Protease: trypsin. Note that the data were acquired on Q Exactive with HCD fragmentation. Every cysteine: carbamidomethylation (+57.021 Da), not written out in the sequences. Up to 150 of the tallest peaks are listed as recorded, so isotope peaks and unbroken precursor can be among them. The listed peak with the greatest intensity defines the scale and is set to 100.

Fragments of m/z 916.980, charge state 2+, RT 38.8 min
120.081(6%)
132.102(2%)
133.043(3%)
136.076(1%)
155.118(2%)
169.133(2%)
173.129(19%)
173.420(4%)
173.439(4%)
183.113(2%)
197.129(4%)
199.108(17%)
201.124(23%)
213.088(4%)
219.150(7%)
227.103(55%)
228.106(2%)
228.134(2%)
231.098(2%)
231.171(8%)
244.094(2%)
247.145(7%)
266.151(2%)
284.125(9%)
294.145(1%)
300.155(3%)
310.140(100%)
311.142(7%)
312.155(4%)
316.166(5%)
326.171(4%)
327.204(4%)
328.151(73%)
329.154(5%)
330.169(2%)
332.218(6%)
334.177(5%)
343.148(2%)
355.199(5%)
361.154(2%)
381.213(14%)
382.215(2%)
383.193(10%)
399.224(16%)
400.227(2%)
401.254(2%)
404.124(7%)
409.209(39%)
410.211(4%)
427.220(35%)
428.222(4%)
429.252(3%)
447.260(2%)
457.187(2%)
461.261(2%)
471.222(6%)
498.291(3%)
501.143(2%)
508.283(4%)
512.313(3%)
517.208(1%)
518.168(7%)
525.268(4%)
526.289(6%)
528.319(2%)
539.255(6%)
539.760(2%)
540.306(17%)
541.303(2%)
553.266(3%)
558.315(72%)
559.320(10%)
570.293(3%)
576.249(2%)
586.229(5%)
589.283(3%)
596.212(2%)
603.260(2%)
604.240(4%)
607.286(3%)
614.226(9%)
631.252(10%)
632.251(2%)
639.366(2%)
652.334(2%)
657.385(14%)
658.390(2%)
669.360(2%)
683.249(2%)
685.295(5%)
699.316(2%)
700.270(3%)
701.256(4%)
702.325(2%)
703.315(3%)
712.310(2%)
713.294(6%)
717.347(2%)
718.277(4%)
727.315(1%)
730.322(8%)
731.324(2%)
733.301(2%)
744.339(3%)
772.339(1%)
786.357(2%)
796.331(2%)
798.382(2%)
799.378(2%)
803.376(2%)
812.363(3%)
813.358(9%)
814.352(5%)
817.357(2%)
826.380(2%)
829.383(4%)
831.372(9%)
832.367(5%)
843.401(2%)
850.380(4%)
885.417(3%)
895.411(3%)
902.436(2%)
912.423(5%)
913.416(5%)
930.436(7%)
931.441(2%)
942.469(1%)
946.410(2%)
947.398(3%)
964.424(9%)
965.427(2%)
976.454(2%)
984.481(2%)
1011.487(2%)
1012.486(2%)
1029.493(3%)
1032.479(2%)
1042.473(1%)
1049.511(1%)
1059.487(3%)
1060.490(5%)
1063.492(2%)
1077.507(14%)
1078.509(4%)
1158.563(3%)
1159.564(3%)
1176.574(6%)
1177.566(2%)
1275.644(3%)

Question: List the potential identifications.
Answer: FVSLCGGENLVVPETVL
Posterior probability: 99%

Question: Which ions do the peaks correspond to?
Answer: 310.140: int PET-H2O; 328.151: int PET; 558.315: y5; 427.220: int VPET; 540.306: y5-H2O; 1077.507: b10; 657.385: y6; 559.320: y5 M+1; 964.424: b9; 231.171: y2; 311.142: int PET-H2O M+1; 219.150: a2; 247.145: b2; 404.124: int CGGE; 332.218: y3; 1176.574: b11; 120.081: immonium F; 316.166: b3-H2O; 329.154: int PET M+1; 334.177: b3; 850.380: b8; 326.171: int VPE; 1078.509: b10 M+1; 327.204: int NLV; 312.155: int ETV-H2O; 428.222: int VPET M+1; 1059.487: b10-H2O; 429.252: b4-H2O; 1159.564: b11-H2O M+1; 947.398: b9-NH3; 589.283: b5-H2O; 1275.644: b12; 1158.563: b11-H2O; 133.043: immonium C(cam); 361.154: int SLC; 946.410: b9-H2O; 965.427: b9 M+1; 447.260: b4; 244.094: int GGE; 658.390: y6 M+1; 132.102: y1; 330.169: int ETV; 461.261: y4; 1049.511: a10

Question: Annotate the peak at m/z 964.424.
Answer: The m/z 964.424 peak is b9, meaning the first 9 residues (FVSLCGGEN), charge 1+.

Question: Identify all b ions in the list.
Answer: b2, b3, b4, b8, b9, b10, b11 and b12.

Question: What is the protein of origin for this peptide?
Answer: F18O14.25 (Q9LN45), residues 196 to 212 (not unique: other genes encoding it, 3).